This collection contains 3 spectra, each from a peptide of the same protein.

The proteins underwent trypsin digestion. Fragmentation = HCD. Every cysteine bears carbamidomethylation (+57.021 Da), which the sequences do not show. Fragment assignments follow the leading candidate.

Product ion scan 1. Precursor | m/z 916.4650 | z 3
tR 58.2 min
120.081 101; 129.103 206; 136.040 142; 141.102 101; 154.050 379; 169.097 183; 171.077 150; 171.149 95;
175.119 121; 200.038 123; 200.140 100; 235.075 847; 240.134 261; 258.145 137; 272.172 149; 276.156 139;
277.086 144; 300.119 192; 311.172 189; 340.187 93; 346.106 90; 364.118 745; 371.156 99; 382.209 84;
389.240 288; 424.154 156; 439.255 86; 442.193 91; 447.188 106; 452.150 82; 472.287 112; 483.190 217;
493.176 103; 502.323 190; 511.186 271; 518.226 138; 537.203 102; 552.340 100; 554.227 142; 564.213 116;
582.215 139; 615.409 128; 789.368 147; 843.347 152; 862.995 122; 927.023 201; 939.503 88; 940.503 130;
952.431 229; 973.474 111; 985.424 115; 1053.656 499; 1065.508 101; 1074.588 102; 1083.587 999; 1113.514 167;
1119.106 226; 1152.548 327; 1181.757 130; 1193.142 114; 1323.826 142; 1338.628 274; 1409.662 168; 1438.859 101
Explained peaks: {"y(2)": 276.156, "y(3)": 389.240, "y(4)": 502.323, "y(5)": 615.409, "y(9)": 1053.656, "y(10)": 1181.757, "y(12)": 1323.826, "y(13)": 1438.859, "y(16)(2+)": 862.995, "y(18)(2+)": 927.023, "y(21)(2+)": 1083.587, "y(22)(2+)": 1119.106, "b(2)": 235.075, "b(3)": 364.118, "b(4)": 511.186, "y(1)-H2O": 129.103, "y(2)-H2O": 258.145, "y(21)-H2O(2+)": 1074.588, "b(2)-CH4SO": 171.077, "b(3)-CH4SO": 300.119, "b(3)-H2O": 346.106, "b(4)-CH4SO": 447.188, "b(4)-H2O": 493.176, "b(5)-CH4SO": 518.226, "b(5)-H2O": 564.213, "a(4)": 483.190, "internal AP-CO": 141.102, "internal AP": 169.097, "internal AK": 200.140, "internal M(+15.99)E": 277.086, "internal PLE": 340.187, "internal PSEG": 371.156, "internal M(+15.99)EF": 424.154, "internal PLEV": 439.255, "internal PSEGA": 442.193, "internal PLEVL": 552.340, "immonium F": 120.081}
First choice: SM(+15.99)EFAPSEGAGTQDAAKPLEVLLLEK
Confidence: firm
Alternative assignments: -

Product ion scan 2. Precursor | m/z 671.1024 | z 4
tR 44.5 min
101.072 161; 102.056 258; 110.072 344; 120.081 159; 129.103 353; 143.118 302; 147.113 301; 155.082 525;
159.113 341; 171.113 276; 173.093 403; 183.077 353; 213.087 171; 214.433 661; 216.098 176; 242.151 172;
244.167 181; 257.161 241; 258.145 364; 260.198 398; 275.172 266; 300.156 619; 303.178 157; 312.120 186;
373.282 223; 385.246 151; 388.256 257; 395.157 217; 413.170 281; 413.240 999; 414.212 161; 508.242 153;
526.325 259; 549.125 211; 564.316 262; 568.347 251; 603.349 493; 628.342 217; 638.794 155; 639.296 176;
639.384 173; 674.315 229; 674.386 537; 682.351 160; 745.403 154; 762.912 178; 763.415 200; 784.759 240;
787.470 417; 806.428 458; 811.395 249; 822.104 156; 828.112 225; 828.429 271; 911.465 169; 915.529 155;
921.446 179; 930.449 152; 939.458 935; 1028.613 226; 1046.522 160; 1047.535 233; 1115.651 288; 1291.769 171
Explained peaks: {"y(1)": 147.113, "y(2)": 275.172, "y(3)": 388.256, "y(5)": 603.349, "y(6)": 674.386, "y(7)": 787.470, "y(8)": 915.529, "y(9)": 1028.613, "y(10)": 1115.651, "y(14)(2+)": 762.912, "y(15)(2+)": 806.428, "y(21)(3+)": 784.759, "y(1)-H2O": 129.103, "y(2)-H2O": 257.161, "y(2)-NH3": 258.145, "b(2)-H2O": 183.077, "b(3)-H2O": 312.120, "b(4)-H2O": 413.170, "b(6)-H2O": 682.351, "b(7)-H2O": 811.395, "b(8)-H2O": 939.458, "a(1)": 102.056, "a(2)": 173.093, "internal SQ": 216.098, "internal QL": 242.151, "internal REQ": 414.212, "immonium Q": 101.072, "immonium H": 110.072, "y(14)(2+) M+1": 763.415}
First choice: EAETLREQLSSANHSLQLASQIQK
Confidence: firm
Alternative assignments: -

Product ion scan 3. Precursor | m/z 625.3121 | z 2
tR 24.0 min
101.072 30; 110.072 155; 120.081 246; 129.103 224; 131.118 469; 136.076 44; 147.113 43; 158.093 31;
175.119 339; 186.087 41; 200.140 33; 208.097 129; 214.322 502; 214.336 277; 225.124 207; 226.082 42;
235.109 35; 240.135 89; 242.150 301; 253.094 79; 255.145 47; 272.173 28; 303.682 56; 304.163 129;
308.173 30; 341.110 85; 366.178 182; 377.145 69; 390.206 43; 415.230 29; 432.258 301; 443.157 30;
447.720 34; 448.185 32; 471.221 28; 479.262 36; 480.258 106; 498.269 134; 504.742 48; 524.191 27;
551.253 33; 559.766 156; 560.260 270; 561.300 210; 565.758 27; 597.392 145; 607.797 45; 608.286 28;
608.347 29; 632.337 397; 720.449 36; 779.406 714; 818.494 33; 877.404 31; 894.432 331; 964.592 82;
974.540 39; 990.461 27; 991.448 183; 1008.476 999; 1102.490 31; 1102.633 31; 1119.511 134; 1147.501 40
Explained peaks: {"y(1)": 175.119, "y(2)": 304.163, "y(3)": 432.258, "y(4)": 561.300, "y(5)": 632.337, "y(6)": 779.406, "y(6)(2+)": 390.206, "y(7)": 894.432, "y(7)(2+)": 447.720, "y(8)": 1008.476, "y(8)(2+)": 504.742, "b(2)": 242.150, "b(4)": 471.221, "y(1)-NH3": 158.093, "y(3)-NH3": 415.230, "y(7)-NH3": 877.404, "y(8)-H2O": 990.461, "y(8)-NH3": 991.448, "y(9)-NH3": 1119.511, "y(9)-H2O(2+)": 559.766, "y(9)-NH3(2+)": 560.260, "b(2)-NH3": 225.124, "internal NDF": 377.145, "internal NDFA": 448.185, "immonium Q": 101.072, "immonium F": 120.081}
First choice: LQNDFAEKER
Confidence: firm
Alternative assignments: -

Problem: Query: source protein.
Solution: Homeobox protein cut-like 1 (CUX1, P39880, Homo sapiens).